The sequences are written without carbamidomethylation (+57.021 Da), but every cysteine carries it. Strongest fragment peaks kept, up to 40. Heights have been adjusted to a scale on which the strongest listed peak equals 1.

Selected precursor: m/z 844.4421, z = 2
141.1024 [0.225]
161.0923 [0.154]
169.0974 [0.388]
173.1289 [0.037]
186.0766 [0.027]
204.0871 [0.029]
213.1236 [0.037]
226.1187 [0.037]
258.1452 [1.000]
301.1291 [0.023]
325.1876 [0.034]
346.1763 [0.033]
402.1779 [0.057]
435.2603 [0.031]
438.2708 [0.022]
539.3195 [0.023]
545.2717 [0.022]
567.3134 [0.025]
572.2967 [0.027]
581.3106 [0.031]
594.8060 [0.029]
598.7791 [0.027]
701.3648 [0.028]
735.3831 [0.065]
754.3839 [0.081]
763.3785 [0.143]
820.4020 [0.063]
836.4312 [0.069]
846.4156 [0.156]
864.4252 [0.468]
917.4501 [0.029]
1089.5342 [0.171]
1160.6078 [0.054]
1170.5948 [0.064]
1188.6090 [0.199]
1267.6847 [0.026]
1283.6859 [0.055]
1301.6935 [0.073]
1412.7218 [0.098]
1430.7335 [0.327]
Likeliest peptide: YSLVYHTPQVLEPAA, 99%
Precursor error: +4.7 ppm | Backbone bonds with an ion: 7 of 14 | Organism: Mus musculus | Neutral mass: 1686.870 Da | Order not fixed by the main ion series: Y1-H6, P8-Q9
Ions assigned:
- int(PA-CO), 141.1024
- y_2, 161.0923
- int(PA), 169.0974
- int(PQ), 226.1187
- y_3, 258.1452
- int(YH), 301.1291
- int(PQV), 325.1876
- b_3-H2O, 346.1763
- int(YHT), 402.1779
- int(PQVL), 438.2708
- b_9^2+, 545.2717
- int(PQVLE), 567.3134
- b_10^2+, 594.8060
- a_6, 735.3831
- b_6, 763.3785
- a_7, 836.4312
- b_7-H2O, 846.4156
- b_7, 864.4252
- b_9, 1089.5342
- a_10, 1160.6078
- b_10-H2O, 1170.5948
- b_10, 1188.6090
- b_11-H2O, 1283.6859
- b_11, 1301.6935
- b_12-H2O, 1412.7218
- b_12, 1430.7335

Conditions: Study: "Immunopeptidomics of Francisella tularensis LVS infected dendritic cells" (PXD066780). The workflow contained no protease digestion step. Spectrometer: Q Exactive.